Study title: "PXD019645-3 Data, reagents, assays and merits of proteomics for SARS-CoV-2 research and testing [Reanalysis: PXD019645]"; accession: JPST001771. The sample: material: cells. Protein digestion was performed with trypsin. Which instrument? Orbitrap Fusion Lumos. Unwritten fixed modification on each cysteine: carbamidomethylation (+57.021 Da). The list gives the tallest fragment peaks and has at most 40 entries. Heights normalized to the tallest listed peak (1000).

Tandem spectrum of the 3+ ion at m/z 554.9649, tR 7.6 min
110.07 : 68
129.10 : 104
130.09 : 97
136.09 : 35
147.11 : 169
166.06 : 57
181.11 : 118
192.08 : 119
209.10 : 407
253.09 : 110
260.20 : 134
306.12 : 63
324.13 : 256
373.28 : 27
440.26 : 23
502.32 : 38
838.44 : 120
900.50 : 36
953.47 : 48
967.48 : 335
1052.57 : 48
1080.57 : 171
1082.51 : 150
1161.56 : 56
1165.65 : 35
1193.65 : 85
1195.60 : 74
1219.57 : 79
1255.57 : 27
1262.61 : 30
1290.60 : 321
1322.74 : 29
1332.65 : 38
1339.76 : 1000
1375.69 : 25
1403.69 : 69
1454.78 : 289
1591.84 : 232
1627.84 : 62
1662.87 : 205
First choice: AHDPSVRPSVDEILK
Match confidence: almost certain, 99%
Could also be: none in contention
Mods: none
Elemental formula: C72H119N21O24
Theoretical neutral mass: 1661.8737 Da
Mass error: -0.5 ppm
Matched intensity: 72%
Residues the ladder does not order: P4-R7, P8-D11
Fragment matches: 147.11 [y1 +K], 260.20 [y2 +L], 373.28 [y3 +I], 502.32 [y4 +E], 900.50 [y8], 1339.76 [y12], 1454.78 [y13 +D], 1591.84 [y14 +H], 209.10 [b2 +AH], 324.13 [b3 +D], 1161.56 [b11], 1290.60 [b12 +E], 1403.69 [b13 +I], 129.10 [y1-H2O], 130.09 [y1-NH3], 1322.74 [y12-NH3], 306.12 [b3-H2O], 181.11 [a2], 1262.61 [a12], 1375.69 [a13], 1662.87 [precursor], 253.09 [internal-HD], 440.26 [internal-PSVR], 110.07 [Imm-H]